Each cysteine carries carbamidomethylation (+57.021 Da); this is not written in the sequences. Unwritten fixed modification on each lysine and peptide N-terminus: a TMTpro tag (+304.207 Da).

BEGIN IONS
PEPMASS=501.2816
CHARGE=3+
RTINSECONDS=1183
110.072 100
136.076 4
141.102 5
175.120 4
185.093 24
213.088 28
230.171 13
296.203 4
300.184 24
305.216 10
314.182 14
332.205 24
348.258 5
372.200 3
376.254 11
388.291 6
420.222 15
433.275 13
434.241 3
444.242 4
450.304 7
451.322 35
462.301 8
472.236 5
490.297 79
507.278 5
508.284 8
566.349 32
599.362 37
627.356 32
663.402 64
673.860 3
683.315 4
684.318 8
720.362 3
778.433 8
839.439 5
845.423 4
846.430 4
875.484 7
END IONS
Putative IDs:
  AGGHPDPDK (prob. 0.99)
Modified residues: only the fixed ones; Formula: C53[13C]14H106N14[15N]4O20; Theoretical neutral mass: 1500.8182 Da; Explained intensity: 82%; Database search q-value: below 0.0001; Taxon: Mus musculus; Order taken from the database: none
Fragment annotation: 110.072 (immonium H), 185.093 (int PD-CO), 213.088 (int PD), 305.216 (cleaved tag), 314.182 (b4²⁺), 332.205 (y3²⁺), 348.258 (a1), 376.254 (b1), 420.222 (b6²⁺), 433.275 (b2), 451.322 (y1), 462.301 (a3), 490.297 (b3), 566.349 (y2), 599.362 (a4), 627.356 (b4), 663.402 (y3), 778.433 (y4), 839.439 (b6), 875.484 (y5)

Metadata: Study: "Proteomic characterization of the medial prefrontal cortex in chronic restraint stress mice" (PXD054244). Species of origin: Mus musculus. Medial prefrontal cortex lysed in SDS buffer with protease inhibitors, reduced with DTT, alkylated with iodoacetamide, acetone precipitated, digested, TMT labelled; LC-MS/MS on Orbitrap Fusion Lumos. Conditions of this sample: material: medial prefrontal cortex. Peptides were produced with trypsin as the protease. Run on Orbitrap Fusion Lumos.